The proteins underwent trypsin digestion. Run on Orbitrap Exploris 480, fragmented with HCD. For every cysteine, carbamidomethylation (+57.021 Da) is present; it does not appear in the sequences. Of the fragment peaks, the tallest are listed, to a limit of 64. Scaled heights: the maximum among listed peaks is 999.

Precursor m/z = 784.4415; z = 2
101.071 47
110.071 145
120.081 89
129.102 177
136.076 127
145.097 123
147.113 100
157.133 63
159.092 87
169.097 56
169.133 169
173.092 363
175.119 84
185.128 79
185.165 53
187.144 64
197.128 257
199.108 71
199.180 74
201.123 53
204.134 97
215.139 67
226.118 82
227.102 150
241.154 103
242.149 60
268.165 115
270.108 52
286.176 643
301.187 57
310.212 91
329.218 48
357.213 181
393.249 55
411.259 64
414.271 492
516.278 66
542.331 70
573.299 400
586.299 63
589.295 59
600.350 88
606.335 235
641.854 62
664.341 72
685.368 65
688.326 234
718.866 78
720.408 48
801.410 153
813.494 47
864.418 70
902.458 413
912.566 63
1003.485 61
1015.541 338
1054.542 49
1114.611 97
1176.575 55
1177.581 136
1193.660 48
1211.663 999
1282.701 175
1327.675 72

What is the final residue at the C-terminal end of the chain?
Lysine, i.e. K.

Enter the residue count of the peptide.
It has 17 residues.

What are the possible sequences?
TAIAPVITIDGPSGAGK
ID confidence: very strong, 99%
Competing matches: none

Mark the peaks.
1211.663 → y13+
286.176 → b3+
902.458 → y10+
573.299 → y7+
173.092 → b2+
1015.541 → y11+
197.128 → PV internal
606.335 → y13++
688.326 → y8+
357.213 → b4+
129.102 → y1-H2O+
1282.701 → y14+
169.133 → PV-CO internal
801.410 → y9+
145.097 → a2+
268.165 → b3-H2O+
147.113 → y1+
1114.611 → y12+
204.134 → y2+
310.212 → PVI internal
185.128 → AI internal
215.139 → IT internal
516.278 → y6+
187.144 → IT-CO internal
411.259 → PVIT internal
157.133 → AI-CO internal
641.854 → y14++
169.097 → AP internal
270.108 → DGP internal
1193.660 → y13-H2O+
329.218 → a4+

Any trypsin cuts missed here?
None were missed.

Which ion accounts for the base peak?
The signal at m/z 1211.663 is annotated y13+: the last 13 residues (PVITIDGPSGAGK), charge 1+.

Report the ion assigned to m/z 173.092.
At m/z 173.092 the ion is b2+, which denotes the first 2 residues (TA), charge 1+.

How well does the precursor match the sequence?
Compared with the calculated m/z (784.4381), the error amounts to +4.3 ppm.